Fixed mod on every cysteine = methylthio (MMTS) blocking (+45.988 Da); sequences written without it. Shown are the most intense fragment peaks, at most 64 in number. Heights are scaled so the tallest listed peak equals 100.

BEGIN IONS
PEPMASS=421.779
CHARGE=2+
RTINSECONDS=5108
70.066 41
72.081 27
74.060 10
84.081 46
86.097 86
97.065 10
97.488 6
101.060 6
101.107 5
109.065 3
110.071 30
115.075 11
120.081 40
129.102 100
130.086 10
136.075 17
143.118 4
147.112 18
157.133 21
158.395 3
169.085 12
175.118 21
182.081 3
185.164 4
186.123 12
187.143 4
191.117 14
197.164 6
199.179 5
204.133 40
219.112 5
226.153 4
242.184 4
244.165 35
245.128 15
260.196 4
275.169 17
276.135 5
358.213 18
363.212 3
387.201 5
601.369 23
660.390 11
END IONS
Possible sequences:
- KIPFLPK (75%)
- something else (25%)
Identified fragments: {"147.112": "y1", "244.165": "y2", "601.369": "y5", "242.184": "b2", "129.102": "y1-H2O", "130.086": "y1-NH3", "226.153": "y2-H2O", "101.107": "a1", "358.213": "internal-IPF", "70.066": "imm P", "84.081": "imm K-NH3", "86.097": "imm L/I", "120.081": "imm F"}

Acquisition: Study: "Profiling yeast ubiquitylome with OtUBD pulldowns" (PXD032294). The biological material was derived from Saccharomyces cerevisiae. Experimental condition: material: whole cell lysate, affinity pulldown eluate; medium: YPD; time: mid-exponential phase. The protease used was trypsin. Instrument = Q Exactive.